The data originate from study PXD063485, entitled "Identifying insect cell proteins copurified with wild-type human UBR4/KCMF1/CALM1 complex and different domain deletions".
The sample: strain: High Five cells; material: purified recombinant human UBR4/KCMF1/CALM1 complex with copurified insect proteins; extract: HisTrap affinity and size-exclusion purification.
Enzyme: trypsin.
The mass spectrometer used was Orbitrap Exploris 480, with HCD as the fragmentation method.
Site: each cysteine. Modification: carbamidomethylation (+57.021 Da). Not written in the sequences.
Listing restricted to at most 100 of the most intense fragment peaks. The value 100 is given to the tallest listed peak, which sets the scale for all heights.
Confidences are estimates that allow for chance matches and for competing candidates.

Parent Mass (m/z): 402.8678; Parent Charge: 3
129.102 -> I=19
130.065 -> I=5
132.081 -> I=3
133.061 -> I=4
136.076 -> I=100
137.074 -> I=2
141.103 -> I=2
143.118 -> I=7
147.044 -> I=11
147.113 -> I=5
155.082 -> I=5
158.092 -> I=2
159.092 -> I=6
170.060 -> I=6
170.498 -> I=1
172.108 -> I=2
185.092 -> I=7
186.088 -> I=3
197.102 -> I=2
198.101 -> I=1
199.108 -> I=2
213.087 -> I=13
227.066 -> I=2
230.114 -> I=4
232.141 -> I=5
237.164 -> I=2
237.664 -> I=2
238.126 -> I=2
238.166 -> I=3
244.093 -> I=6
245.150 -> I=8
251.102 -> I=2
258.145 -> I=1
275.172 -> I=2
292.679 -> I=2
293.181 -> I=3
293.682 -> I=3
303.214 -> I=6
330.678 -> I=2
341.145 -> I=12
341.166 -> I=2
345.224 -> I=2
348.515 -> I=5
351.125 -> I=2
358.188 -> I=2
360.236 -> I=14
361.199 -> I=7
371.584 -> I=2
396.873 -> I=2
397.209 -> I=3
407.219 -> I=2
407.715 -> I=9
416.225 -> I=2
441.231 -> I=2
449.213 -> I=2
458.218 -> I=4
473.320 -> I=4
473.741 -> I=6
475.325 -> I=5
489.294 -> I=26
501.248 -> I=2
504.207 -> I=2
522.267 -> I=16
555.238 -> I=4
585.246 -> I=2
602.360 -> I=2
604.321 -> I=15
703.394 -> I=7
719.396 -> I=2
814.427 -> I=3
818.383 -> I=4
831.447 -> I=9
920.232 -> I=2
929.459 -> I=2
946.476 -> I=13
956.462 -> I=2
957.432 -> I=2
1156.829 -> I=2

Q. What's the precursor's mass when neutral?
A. 1205.582 Da = 3 × (m/z − 1.00728).

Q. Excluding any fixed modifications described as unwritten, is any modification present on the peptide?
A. No modification to report.

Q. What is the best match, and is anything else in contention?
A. YPDQVDWRK (0.99)

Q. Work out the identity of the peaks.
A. 147.113 is y1; 303.214 is y2; 489.294 is y3; 245.150 is y3++; 604.321 is y4; 703.394 is y5; 831.447 is y6; 416.225 is y6++; 946.476 is y7; 473.741 is y7++; 522.267 is y8++; 348.515 is y8+++; 504.207 is b4; 129.102 is y1-H2O; 814.427 is y6-NH3; 407.219 is y6-H2O++; 407.715 is y6-NH3++; 185.092 is int PD-CO; 213.087 is int PD; 244.093 is int DQ; 341.145 is int PDQ; 458.218 is int DWR; 555.238 is int PDQVD; 136.076 is Imm-Y; 159.092 is Imm-W